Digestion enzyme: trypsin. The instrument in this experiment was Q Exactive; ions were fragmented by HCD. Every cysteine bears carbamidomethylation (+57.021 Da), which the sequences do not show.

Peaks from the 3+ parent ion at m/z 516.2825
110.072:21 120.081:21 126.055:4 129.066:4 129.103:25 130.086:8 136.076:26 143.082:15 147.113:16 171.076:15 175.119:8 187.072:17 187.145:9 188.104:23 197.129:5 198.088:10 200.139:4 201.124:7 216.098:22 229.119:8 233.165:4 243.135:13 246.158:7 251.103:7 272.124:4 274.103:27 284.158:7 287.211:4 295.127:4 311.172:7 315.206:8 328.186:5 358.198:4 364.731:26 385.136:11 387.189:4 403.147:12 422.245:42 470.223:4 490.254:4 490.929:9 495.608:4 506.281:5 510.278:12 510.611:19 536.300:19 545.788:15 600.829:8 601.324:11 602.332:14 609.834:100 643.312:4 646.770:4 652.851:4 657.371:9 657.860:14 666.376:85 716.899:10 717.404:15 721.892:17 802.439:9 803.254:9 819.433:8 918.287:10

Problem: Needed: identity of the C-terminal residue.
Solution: Lysine [K].

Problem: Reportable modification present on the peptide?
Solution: None to report.

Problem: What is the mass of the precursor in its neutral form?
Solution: 1545.826 Da, from (m/z − 1.00728) × 3.

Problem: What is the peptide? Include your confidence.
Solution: NTLFIDDRRTPAK (firm)

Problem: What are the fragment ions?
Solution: 120.08 [Imm-F], 129.10 [y1-H2O], 130.09 [y1-NH3], 147.11 [y1], 188.10 [a2], 198.09 [b2-H2O], 200.14 [y2-H2O], 201.12 [y2-NH3], 216.10 [b2], 229.12 [internal ID], 311.17 [b3-H2O], 315.21 [y3], 364.73 [y6²⁺], 422.25 [y7²⁺], 510.28 [parent-H2O³⁺], 510.61 [parent-NH3³⁺], 536.30 [y9²⁺], 600.83 [y10-H2O²⁺], 601.32 [y10-NH3²⁺], 609.83 [y10²⁺], 657.37 [y11-H2O²⁺], 657.86 [y11-NH3²⁺], 666.38 [y11²⁺], 716.90 [y12²⁺], 717.40 [y12²⁺ iso1]

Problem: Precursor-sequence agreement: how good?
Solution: The deviation from the calculated m/z of 516.2827 is -0.4 ppm.

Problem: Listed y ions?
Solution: y1, y3, y6, y7, y9, y10, y11 and y12.

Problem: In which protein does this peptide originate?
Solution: Acid ceramidase (Asah1, Q9WV54), residues 325 to 337.

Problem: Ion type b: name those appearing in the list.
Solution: b2.